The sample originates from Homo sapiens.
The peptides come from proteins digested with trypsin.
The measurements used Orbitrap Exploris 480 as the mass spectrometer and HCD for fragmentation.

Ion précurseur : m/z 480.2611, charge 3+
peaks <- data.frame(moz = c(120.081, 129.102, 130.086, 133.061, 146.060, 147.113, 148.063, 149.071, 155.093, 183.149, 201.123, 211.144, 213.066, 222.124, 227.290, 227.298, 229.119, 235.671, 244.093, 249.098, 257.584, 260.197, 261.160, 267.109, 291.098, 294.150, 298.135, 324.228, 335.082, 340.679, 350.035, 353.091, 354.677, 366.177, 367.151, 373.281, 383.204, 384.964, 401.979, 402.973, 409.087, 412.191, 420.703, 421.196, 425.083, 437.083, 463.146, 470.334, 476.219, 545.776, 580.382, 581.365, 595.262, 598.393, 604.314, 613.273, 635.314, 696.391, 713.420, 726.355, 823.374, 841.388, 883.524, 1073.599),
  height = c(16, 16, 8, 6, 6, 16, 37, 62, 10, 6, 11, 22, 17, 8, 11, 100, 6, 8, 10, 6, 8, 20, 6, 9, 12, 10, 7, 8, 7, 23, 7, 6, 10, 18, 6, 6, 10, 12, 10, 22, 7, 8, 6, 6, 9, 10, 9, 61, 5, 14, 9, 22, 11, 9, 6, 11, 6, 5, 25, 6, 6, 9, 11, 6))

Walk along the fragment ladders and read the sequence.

Precursor (3+) at m/z 480.2611: neutral mass 1437.761 Da.

y-ion series, C-terminus onward, starting at 19.018 (water plus a proton):
y1 147.113: +128.095 = K
y2 260.197: +113.084 = L/I
y3 373.281: +113.084 = L/I
y4 470.334: +97.053 = P
y5 598.393: +128.059 = Q
y6 713.420: +115.027 = D
y8 883.524: +170.104 = a mass that would fit A + V, or G + L/I
y9 1073.599: +190.075 = W(+3.99)
From the last y ion to the whole peptide (MH+): 365.17 = unidentified residues

Starting from a proton (1.007), the b series reads from the N-terminus:
b2 229.119: +228.112 = a mass that would fit D + L/I, or E + V, or M + P
b3 366.177: +137.058 = H
b? 613.273: +247.096 = unidentified residues
b? 726.355: +113.082 = L/I
b? 841.388: +115.033 = D

Across the two ladders, b 613.273 to the complement of y 883.524: 57.02 = G

These steps get as far as (228.112 Da)HW(+3.99)GLDQPLLK, leaving the gaps open. Mass does not tell L from I, so L stands for either.

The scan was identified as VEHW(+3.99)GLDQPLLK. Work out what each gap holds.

228.112 = VE (calculated 228.111)
Peptide mass: 1437.762 Da (calculated).

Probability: 0.90
Explained peaks:
* 470.334 = y4
* 713.420 = y6
* 581.365 = y5-NH3
* 260.197 = y2
* 366.177 = b3
* 147.113 = y1
* 129.102 = y1-H2O
* 613.273 = b5
* 883.524 = y8
* 201.123 = a2
* 595.262 = b5-H2O
* 354.677 = b6-H2O++
* 841.388 = b7
* 598.393 = y5
* 324.228 = int. PLL
* 130.086 = y1-NH3
* 235.671 = y4++
* 412.191 = b7-H2O++
* 298.135 = b5-H2O++
* 373.281 = y3
* 421.196 = b7++
* 229.119 = b2
* 823.374 = b7-H2O
* 726.355 = b6
* 1073.599 = y9
* 476.219 = b8-H2O++
* 696.391 = y6-NH3